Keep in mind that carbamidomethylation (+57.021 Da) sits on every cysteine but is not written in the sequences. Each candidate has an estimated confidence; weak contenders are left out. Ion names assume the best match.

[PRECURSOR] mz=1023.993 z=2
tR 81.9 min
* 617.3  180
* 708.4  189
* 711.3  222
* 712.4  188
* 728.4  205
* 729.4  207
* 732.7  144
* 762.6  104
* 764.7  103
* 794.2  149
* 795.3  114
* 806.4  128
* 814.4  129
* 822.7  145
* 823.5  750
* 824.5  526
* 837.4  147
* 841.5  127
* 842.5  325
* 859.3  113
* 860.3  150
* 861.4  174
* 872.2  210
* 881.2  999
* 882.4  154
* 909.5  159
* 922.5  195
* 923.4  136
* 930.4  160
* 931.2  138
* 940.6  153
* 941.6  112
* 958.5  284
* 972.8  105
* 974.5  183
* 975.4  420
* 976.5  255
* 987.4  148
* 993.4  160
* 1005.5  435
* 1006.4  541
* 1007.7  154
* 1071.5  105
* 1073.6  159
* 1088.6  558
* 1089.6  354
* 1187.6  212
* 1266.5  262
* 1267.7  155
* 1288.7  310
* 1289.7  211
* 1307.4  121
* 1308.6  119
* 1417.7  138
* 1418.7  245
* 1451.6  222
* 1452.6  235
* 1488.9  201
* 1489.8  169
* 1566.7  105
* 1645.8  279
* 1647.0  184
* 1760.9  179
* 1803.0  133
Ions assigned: 617.3 is y5, 861.4 is y7 +ED, 975.4 is y8 +N, 1088.6 is y9 +L, 1187.6 is y10 +V, 1288.7 is y11 +T, 1417.7 is y12 +E, 909.5 is y16 2+, 859.3 is b8, 958.5 is b9 +V, 1566.7 is b14, 841.5 is b8-H2O, 1071.5 is b10 or y9-NH3, 976.5 is y8 isotope, 1089.6 is y9 isotope, 1289.7 is y11 isotope
ID: LDVTEAETVLNEDHYGLK picked at isotope +1 (strong, 85%)
PTMs: none
Formula: C89H140N22O33
Calculated mass: 2044.9953 Da
Cleavages seen: 9 of 17
Order taken from the database: L1-D2, V3-A6, E12-D13, Y15-K18

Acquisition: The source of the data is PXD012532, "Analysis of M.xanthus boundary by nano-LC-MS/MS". organism=Myxococcus xanthus DK 1622. Experimental condition: strain: DK1622; material: colony cells from interaction zone; medium: CTT agar (1.5%); pairing: wild type with wild type (non-boundary); genotype: wild type. The protease used was trypsin. Setup: LTQ Orbitrap Velos, CID. Fragments were measured at unit resolution, so match them within 0.5 m/z.